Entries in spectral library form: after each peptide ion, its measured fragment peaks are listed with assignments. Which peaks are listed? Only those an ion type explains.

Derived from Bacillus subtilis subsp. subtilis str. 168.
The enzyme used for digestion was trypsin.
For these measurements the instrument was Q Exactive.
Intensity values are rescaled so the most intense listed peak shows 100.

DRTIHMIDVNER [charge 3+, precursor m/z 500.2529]
[102.055, 4%] [E immonium]
[104.053, 21%] [M immonium]
[110.072, 59%] [H immonium]
[112.087, 5%] [R-NH3 immonium]
[158.092, 6%] [y1-NH3]
[175.119, 60%] [y1]
[255.109, 3%] [b2-NH3]
[373.183, 5%] [b3]
[401.175, 4%] [y3-NH3]
[418.207, 7%] [y3]
[458.271, 6%] [a4]
[486.270, 42%] [b4]
[517.272, 25%] [y4]
[595.332, 31%] [a5]
[623.326, 100%] [b5]
[632.301, 48%] [y5]
[745.385, 34%] [y6]
[754.365, 13%] [b6]
[876.426, 18%] [y7]
Estimated probability: 0.99